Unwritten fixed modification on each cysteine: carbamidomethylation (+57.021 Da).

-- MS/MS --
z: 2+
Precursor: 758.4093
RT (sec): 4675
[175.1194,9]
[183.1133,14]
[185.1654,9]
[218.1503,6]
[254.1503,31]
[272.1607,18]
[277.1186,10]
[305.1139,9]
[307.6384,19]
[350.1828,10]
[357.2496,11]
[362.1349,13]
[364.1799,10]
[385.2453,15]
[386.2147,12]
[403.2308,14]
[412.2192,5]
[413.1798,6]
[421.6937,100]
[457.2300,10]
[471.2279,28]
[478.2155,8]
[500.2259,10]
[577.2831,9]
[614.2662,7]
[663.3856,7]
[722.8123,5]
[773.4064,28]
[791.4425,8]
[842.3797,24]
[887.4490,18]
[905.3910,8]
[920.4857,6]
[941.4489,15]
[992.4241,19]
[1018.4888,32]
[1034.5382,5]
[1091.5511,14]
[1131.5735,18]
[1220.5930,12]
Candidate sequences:
  LSALIMNPVVESDK 99%
Calculated monoisotopic mass: 1514.8014 Da; Mass error: +1.7 ppm; Protein match: ATP synthase delta chain, chloroplastic (ATPD, Q42687); Residues: 76-89; Protein's organism: Chlamydomonas reinhardtii
What each peak is: y(9) 1018.49, b(3)-H2O 254.15, y(7) 773.41, y(8) 887.45, y(10) 1131.57, b(3) 272.16, b(4) 385.25, b(2)-H2O 183.11, a(4) 357.25, y(5) 577.28, y(4) 478.22

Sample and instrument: The origin of the sample is Chlamydomonas reinhardtii. Proteins were digested with trypsin. The mass spectrometer was Orbitrap Exploris 480.